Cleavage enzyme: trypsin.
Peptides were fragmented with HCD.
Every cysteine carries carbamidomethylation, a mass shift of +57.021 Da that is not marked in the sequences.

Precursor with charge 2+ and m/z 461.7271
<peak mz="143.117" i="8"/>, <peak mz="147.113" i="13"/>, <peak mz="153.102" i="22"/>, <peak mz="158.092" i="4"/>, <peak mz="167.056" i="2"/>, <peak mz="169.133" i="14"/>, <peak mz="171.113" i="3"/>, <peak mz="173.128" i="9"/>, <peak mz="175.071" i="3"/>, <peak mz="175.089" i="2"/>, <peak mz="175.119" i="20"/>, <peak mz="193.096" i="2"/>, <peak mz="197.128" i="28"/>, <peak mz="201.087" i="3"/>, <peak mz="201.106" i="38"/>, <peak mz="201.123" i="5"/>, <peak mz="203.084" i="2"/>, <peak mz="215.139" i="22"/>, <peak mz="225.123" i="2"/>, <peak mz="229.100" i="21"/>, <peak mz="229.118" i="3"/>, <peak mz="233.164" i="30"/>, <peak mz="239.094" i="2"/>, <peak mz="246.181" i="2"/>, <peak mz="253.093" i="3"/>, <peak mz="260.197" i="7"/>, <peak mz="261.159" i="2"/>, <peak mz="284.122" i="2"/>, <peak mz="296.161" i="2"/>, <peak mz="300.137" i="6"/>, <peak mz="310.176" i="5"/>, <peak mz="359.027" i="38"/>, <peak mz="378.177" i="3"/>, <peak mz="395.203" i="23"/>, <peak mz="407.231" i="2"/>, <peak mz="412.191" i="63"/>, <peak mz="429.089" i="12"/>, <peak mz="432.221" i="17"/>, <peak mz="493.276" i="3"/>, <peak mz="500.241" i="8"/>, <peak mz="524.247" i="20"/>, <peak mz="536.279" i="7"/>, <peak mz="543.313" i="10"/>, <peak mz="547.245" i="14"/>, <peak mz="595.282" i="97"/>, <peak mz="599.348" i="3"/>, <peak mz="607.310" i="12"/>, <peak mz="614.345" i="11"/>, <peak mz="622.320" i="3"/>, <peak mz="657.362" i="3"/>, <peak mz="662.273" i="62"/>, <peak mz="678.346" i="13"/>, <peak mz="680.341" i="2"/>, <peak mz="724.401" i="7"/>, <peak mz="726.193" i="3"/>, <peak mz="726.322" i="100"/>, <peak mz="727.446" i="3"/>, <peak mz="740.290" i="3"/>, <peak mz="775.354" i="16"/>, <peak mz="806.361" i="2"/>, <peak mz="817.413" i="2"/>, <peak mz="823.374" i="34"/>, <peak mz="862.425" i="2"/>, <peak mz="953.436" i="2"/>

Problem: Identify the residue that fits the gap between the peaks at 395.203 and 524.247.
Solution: The observed gap, 129.044, agrees with the residue mass of glutamate (E), 129.043.

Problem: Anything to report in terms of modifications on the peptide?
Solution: Nope.

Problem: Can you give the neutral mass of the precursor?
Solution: (m/z − 1.00728) × 2 = 921.440 Da.

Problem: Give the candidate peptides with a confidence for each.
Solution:
#1 VPMAEGYR	99%

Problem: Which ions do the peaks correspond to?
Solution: y1-NH3 (158.092) | a2 (169.133) | int. MA-CO (175.089) | y1 (175.119) | b2 (197.128) | int. AE (201.087) | int. PM-CO (201.106) | int. MA (203.084) | int. PM (229.100) | int. PMA (300.137) | y3-NH3 (378.177) | y3 (395.203) | y7^2 (412.191) | y4 (524.247) | y5 (595.282) | y6 (726.322) | y7 (823.374)
Another precursor seems to contribute: FLDDQER (2+, m/z 461.72): b2 (261.159) | y3 (432.221) | y4 (547.245) | y5 (662.273) | y6 (775.354)